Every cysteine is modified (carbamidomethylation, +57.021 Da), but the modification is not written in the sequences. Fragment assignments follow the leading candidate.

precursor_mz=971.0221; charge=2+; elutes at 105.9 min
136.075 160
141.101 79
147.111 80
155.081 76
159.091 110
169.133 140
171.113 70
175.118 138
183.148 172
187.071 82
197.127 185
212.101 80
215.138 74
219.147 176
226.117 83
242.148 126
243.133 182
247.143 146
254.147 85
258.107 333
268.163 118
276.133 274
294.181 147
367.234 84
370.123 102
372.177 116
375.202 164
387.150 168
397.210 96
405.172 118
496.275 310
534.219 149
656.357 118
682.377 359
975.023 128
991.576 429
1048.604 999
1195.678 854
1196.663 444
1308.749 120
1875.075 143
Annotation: 147.111 = y1; 155.081 = internal GP; 169.133 = internal PV-CO; 197.127 = internal PV; 215.138 = internal EI-CO; 219.147 = a2; 243.133 = internal EI; 247.143 = b2; 254.147 = internal GPV; 258.107 = internal QE; 276.133 = internal FQ; 294.181 = y2; 367.234 = internal GPVI; 372.177 = internal EEI; 375.202 = b3; 387.150 = internal QEE; 405.172 = internal FQE; 496.275 = y4; 534.219 = internal FQEE; 682.377 = y6; 991.576 = y9; 1048.604 = y10; 1195.678 = y11; 1308.749 = y12
Possible peptides:
  VFQEEIFGPVISVTTFK (confidence 60%)
  VFQEEIFGPVLSVTTFK (confidence 35%)

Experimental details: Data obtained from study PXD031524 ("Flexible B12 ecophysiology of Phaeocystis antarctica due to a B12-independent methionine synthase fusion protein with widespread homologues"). The analysed material came from Phaeocystis antarctica. Protease used: trypsin. The spectra were recorded on Q Exactive.